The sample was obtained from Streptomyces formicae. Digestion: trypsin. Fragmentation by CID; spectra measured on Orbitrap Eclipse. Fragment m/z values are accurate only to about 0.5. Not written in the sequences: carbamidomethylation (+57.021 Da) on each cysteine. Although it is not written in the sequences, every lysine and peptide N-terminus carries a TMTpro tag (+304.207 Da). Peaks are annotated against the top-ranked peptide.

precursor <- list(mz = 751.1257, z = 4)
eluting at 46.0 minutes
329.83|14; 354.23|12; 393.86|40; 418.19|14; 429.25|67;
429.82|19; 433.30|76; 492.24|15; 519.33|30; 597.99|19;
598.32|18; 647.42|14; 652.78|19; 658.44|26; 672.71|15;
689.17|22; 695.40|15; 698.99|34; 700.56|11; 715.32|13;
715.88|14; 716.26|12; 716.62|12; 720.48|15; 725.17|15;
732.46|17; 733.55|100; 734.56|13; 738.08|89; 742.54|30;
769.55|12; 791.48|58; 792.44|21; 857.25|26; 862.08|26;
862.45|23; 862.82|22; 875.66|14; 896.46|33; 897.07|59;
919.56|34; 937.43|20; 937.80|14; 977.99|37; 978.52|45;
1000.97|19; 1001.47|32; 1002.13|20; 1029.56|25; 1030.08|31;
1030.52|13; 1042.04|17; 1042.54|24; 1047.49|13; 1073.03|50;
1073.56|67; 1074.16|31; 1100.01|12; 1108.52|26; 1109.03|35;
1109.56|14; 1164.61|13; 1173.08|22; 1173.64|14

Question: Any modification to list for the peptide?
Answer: No, nothing to report.

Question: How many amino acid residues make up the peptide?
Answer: 25 amino acid residues.

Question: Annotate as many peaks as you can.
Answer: y4 at 418.19, b1 at 433.30, y5 at 519.33, y6 at 647.42, b3 at 658.44, y8 at 791.48, y8 iso1 at 792.44, b14 2+ at 896.46, y9 at 919.56, b15 2+ at 977.99, y18 2+ at 1000.97, y19 2+ or y10-H2O at 1029.56, b16 2+ at 1042.04, y10 at 1047.49, y20 2+ at 1073.03, y21 2+ at 1108.52

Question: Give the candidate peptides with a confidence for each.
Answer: QPQQASGPYHPPQAYQQGSQTGSVR (confident, 99%)